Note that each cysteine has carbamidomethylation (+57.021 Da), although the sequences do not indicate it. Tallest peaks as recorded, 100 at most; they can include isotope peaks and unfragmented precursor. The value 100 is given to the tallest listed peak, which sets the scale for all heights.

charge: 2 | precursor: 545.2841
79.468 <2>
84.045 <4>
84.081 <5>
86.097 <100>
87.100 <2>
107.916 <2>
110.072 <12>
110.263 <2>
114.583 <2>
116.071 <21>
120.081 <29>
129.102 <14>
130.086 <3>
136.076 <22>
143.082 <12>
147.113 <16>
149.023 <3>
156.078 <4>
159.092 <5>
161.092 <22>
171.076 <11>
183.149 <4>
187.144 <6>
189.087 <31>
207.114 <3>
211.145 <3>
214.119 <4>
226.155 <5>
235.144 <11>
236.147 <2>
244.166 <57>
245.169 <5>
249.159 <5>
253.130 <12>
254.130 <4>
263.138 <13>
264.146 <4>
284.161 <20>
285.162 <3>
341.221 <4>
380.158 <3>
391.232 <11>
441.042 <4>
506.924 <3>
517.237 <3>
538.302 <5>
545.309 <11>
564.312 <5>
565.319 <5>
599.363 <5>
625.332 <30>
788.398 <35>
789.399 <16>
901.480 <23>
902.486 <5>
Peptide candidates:
1. STLYSFFPK	secure
Molecular formula: C54H76N10O14
Calculated monoisotopic mass: 1088.5542 Da
Matched intensity: 72%
Bond coverage: 7 of 8
Organism: Homo sapiens
Precursor neutral mass: 1088.554 Da
Stretches of unproven order: S1-T2
Ion assignments:
- 86.10: immonium L/I
- 244.17: y2
- 788.40: y6
- 189.09: b2
- 625.33: y5
- 120.08: immonium F
- 901.48: y7
- 161.09: a2
- 136.08: immonium Y
- 284.16: b3-18
- 789.40: y6 M+1
- 147.11: y1
- 129.10: y1-18
- 391.23: y3
- 171.08: b2-18
- 538.30: y4
- 226.16: y2-18
- 902.49: y7 M+1
- 84.08: immonium K-17
- 245.17: y2 M+1
- 285.16: b3-18 M+1
- 130.09: y1-17
- 87.10: immonium L/I M+1

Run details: Organism: Homo sapiens. Recorded for this sample: run type: fraction series; strain: Hep3B; material: cells; health: hepatocellular carcinoma; method: Q Exactive, data-dependent LC-MS/MS; fraction: fraction 16. MS2 fragmentation method: HCD.